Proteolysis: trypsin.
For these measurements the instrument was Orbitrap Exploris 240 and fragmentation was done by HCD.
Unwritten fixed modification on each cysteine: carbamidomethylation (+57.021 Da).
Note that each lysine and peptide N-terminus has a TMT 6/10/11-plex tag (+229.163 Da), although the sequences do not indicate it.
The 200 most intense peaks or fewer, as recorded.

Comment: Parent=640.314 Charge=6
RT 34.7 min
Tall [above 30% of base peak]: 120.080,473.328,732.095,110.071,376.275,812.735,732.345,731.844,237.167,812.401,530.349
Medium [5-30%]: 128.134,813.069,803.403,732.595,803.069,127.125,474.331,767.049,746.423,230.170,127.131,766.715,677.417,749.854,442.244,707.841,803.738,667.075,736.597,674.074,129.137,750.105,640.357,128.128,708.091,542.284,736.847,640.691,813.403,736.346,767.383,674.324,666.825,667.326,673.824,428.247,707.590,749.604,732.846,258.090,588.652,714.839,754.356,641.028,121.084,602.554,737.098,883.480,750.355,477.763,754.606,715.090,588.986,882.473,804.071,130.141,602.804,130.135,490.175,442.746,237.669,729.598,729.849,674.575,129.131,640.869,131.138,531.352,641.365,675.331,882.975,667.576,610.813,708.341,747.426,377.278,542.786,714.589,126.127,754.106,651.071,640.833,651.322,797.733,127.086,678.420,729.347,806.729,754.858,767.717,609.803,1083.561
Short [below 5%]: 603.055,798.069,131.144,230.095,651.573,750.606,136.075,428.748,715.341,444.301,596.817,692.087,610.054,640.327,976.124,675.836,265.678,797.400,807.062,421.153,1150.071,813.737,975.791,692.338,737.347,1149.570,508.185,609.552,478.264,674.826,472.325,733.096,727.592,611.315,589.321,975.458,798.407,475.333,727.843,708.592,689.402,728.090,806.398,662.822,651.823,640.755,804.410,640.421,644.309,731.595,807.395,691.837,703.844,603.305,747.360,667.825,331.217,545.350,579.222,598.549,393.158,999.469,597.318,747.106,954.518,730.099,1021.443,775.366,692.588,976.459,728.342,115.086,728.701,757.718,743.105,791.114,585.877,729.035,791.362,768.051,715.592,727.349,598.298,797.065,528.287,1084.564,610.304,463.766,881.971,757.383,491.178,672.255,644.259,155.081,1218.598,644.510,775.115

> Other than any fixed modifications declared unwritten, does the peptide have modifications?
Yes, the peptide has oxidation on M24.

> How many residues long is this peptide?
Residues: 28.

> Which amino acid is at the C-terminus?
Lysine, K.

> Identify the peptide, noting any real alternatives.
1. TLTSGGHAEHEGKPYCNHPCYSAM[+15.9949]FGPK	99%

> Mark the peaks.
[(376.28, "y1"), (473.33, "y2"), (237.17, "y2 2+"), (530.35, "y3"), (265.68, "y3 2+"), (677.42, "y4"), (331.22, "b1"), (444.30, "b2"), (545.35, "b3"), (689.40, "b5"), (746.42, "b6"), (883.48, "b7"), (442.24, "b7 2+"), (954.52, "b8"), (477.76, "b8 2+"), (1083.56, "b9"), (542.28, "b9 2+"), (610.81, "b10 2+"), (703.84, "b12 2+"), (882.47, "b13 2+"), (588.65, "b13 3+"), (728.70, "b16 3+"), (1149.57, "b17 2+"), (766.72, "b17 3+"), (812.40, "b18 3+"), (644.31, "y9-H2O 2+"), (127.09, "internal GP-CO"), (155.08, "internal GP"), (230.10, "internal PC-CO"), (258.09, "internal PC"), (421.15, "internal PYC"), (508.19, "internal PCYS"), (579.22, "internal PCYSA"), (672.26, "internal PYCNH"), (110.07, "H immonium"), (120.08, "F immonium"), (136.08, "Y immonium"), (230.17, "tag ion"), (126.13, "reporter ion"), (127.13, "reporter ion"), (127.13, "reporter ion"), (128.13, "reporter ion"), (128.13, "reporter ion"), (129.13, "reporter ion"), (129.14, "reporter ion"), (130.14, "reporter ion"), (130.14, "reporter ion"), (131.14, "reporter ion"), (131.14, "reporter ion"), (121.08, "F immonium isotope"), (237.67, "y2 2+ isotope"), (377.28, "y1 isotope"), (442.75, "b7 2+ isotope"), (474.33, "y2 isotope"), (475.33, "y2 2nd isotope"), (478.26, "b8 2+ isotope"), (531.35, "y3 isotope"), (542.79, "b9 2+ isotope"), (588.99, "b13 3+ isotope"), (589.32, "b13 3+ 2nd isotope"), (611.32, "b10 2+ isotope"), (678.42, "y4 isotope"), (729.04, "b16 3+ isotope"), (747.43, "b6 isotope"), (767.05, "b17 3+ isotope"), (767.38, "b17 3+ 2nd isotope"), (767.72, "b17 3+ 3rd isotope"), (812.74, "b18 3+ isotope"), (813.07, "b18 3+ 2nd isotope"), (813.40, "b18 3+ 3rd isotope"), (882.98, "b13 2+ isotope"), (1084.56, "b9 isotope"), (1150.07, "b17 2+ isotope")]

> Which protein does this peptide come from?
Cysteine-rich protein 1 (Crip1, P63254), residues 37 to 64.

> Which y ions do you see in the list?
y1, y2, y3 and y4.